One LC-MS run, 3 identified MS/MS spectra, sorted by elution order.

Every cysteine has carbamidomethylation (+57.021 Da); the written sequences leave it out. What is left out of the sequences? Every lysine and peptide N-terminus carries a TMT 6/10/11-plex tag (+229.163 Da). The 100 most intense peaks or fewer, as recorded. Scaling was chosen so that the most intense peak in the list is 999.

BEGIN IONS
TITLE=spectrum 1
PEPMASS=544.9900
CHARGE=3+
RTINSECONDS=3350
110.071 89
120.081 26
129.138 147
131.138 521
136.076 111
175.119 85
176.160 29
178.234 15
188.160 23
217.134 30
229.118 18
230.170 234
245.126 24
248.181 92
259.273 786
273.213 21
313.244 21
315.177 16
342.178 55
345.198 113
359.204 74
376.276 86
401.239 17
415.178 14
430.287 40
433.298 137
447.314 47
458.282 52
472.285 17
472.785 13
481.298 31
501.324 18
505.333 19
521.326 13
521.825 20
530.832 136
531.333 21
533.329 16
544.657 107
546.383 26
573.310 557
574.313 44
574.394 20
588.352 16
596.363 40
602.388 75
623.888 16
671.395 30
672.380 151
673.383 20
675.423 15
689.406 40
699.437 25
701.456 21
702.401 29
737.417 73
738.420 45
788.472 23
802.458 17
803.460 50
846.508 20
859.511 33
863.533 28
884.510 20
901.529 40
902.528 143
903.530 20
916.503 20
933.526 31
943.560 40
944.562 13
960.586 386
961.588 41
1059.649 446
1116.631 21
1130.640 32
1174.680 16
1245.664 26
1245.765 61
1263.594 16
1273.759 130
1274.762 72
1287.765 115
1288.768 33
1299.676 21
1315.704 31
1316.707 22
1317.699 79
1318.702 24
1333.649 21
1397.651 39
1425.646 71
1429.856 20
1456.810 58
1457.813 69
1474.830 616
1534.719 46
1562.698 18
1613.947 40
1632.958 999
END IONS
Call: DIDVPFKPSR via the M+1 peak
Certainty: 99%
Matched intensity: 45%
Neutral mass: 1631.948 Da (M+1 peak)
Order not fixed by the main ion series: P8-S9
Identified fragments:
b3: 573.310
tag reporter: 131.138
y7: 1059.649
y6: 960.586
cleaved tag: 230.170
b4: 672.380
tag reporter: 129.138
b7: 1273.759
y9: 1287.765
b1: 345.198
p+++: 544.657
y1: 175.119
int. PFK: 602.388
y3: 359.204
b7 isotope: 1274.762
a7: 1245.765
y3-NH3: 342.178
b2: 458.282
b3 isotope: 574.313
y6 isotope: 961.588
a2: 430.287
y6-NH3: 943.560
y9 isotope: 1288.768
y5: 863.533
immonium F: 120.081
y4-NH3: 699.437
y2-NH3: 245.126
int. VPFK: 701.456
b6: 916.503
y7-H2O++ isotope: 521.825
b4 isotope: 673.383
y5-NH3: 846.508
y6-NH3++: 472.285
y8: 1174.680
y7-H2O++: 521.326
y6-NH3++ isotope: 472.785
y6-NH3 isotope: 944.562

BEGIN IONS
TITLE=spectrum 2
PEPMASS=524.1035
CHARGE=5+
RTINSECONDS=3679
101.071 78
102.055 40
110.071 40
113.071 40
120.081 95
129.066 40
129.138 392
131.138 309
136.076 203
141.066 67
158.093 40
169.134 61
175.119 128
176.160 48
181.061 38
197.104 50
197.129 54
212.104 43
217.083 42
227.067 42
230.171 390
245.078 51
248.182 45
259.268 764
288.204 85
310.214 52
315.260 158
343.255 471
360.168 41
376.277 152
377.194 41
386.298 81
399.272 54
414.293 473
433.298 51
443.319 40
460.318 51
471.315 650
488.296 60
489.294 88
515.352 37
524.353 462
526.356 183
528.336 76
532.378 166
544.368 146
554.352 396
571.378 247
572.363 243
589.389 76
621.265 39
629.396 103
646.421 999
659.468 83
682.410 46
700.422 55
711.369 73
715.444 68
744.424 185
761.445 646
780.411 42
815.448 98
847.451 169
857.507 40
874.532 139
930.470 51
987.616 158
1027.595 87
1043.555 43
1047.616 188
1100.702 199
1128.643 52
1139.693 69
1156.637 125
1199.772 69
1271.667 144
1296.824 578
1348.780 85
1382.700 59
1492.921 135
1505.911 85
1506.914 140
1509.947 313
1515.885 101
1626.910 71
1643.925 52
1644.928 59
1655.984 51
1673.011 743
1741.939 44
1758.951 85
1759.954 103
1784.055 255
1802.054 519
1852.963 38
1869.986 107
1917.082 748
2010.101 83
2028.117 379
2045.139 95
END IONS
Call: LAGTQDEYGRPVLLLN(deam)NKR
Certainty: 98%
Matched intensity: 69%
Neutral mass: 2615.481 Da
Order not fixed by the main ion series: G9-R10
Identified fragments:
y3: 646.421
y14: 1917.082
y12: 1673.011
b3: 471.315
y4: 761.445
y9: 1296.824
y13: 1802.054
b2: 414.293
b1: 343.255
b4-H2O: 554.352
tag reporter: 129.138
cleaved tag: 230.171
y15-NH3: 2028.117
y11: 1509.947
tag reporter: 131.138
y13-H2O: 1784.055
b4: 572.363
immonium Y: 136.076
y7: 1100.702
y4-NH3: 744.424
y2: 532.378
a1: 315.260
y6: 987.616
a4: 544.368
y5: 874.532
y11-NH3: 1492.921
y1: 175.119
y3-NH3: 629.396
b6: 815.448
y15: 2045.139
a2: 386.298
immonium Q: 101.071
y8: 1199.772
int. PV-CO: 169.134
b5: 700.422
int. PV: 197.129
int. PVL: 310.214
int. DE: 245.078
y12-NH3: 1655.984
b5-H2O: 682.410
int. DE-H2O: 227.067
int. DE-CO: 217.083
int. YGR: 377.194
int. AG: 129.066
y1-NH3: 158.093
a3: 443.319
immonium E: 102.055
y5-NH3: 857.507
y2-NH3: 515.352

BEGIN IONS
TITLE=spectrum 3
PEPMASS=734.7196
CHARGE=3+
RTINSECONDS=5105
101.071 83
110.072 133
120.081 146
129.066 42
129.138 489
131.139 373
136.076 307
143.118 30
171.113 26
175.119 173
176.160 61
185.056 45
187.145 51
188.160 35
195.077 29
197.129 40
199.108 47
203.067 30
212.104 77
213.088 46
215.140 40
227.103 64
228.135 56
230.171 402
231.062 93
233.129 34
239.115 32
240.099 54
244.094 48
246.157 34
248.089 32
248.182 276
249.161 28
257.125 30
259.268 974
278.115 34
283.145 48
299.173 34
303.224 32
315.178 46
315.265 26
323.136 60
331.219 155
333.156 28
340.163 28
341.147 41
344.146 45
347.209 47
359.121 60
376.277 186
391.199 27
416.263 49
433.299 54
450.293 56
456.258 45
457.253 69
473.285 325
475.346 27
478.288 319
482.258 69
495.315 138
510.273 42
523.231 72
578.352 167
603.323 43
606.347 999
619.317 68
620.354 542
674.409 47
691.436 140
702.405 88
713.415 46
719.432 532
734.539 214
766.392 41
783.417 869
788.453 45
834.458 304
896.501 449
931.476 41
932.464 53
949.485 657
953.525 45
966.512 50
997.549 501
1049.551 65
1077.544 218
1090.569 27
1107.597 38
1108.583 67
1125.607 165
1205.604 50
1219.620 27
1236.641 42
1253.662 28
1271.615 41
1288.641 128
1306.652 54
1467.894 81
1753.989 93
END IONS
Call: TFQLN(deam)DQQTLYFGGLAR
Certainty: 99%
Matched intensity: 72%
Neutral mass: 2201.137 Da
Order not fixed by the main ion series: G14-L15
Identified fragments:
b3: 606.347
y7: 783.417
b6: 949.485
y6: 620.354
b4: 719.432
y9: 997.549
tag reporter: 129.138
y8: 896.501
cleaved tag: 230.171
tag reporter: 131.139
y5: 473.285
b2: 478.288
immonium Y: 136.076
b5: 834.458
b7: 1077.544
y1: 175.119
a3: 578.352
y10: 1125.607
b1: 331.219
immonium F: 120.081
a4: 691.436
b9-H2O: 1288.641
int. N(deam)D: 231.062
b4-NH3: 702.405
immonium Q: 101.071
y10-NH3: 1108.583
a7: 1049.551
int. N(deam)DQ: 359.121
int. GGL: 228.135
a2: 450.293
b9: 1306.652
b6-NH3: 932.464
int. TL-CO: 187.145
b8: 1205.604
y4: 416.263
int. DQ: 244.094
int. LN(deam)D: 344.146
y5-NH3: 456.258
y6-NH3: 603.323
y11-NH3: 1236.641
b6-H2O: 931.476
y7-NH3: 766.392
int. TL: 215.140
int. TL-H2O: 197.129
y10-H2O: 1107.597
y2: 246.157
int. GGLA: 299.173
a1: 303.224
int. N(deam)D-CO: 203.067
int. QQ: 257.125
int. GL-CO: 143.118
y11: 1253.662
int. GL: 171.113

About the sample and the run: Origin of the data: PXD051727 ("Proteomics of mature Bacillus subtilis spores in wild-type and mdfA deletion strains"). The analysed material came from Bacillus subtilis PY79. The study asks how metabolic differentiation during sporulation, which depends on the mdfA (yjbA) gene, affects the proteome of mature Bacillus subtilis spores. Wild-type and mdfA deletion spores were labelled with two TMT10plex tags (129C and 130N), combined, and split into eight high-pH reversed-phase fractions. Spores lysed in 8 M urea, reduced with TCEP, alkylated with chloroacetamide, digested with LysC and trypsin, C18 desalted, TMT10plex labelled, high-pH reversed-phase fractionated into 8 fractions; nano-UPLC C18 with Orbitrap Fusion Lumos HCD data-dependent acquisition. Sample details: strain: PY79; material: mature spores; extract: high pH reversed-phase peptide fraction; fraction: 5. Digest: trypsin.